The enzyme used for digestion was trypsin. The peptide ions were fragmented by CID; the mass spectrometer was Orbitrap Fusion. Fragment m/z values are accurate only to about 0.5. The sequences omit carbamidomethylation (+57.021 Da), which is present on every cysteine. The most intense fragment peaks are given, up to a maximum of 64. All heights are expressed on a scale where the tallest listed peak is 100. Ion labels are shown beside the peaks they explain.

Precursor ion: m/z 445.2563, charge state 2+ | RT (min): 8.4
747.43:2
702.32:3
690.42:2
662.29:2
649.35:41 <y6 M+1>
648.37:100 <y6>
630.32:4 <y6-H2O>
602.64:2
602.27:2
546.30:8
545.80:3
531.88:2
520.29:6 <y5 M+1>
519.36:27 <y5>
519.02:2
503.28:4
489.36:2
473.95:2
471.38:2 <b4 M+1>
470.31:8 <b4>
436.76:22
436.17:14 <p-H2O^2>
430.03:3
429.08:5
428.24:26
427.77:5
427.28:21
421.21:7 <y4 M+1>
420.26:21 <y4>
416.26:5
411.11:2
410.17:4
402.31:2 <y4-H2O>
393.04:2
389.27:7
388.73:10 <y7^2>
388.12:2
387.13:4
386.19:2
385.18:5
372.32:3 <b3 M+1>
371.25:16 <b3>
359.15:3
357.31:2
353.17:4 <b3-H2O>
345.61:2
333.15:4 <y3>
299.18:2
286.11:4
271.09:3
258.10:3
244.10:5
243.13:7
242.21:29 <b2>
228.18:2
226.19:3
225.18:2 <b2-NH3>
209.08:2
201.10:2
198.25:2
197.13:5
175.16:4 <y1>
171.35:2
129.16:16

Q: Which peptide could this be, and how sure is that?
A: LKEVSASR
How sure: 99%
Close rivals: n/a

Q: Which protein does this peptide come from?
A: Uncharacterized protein (AB1Y20_008974, A0AB34K2I1), residues 119 to 126.

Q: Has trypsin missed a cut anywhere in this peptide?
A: Uncut after K2; total 1.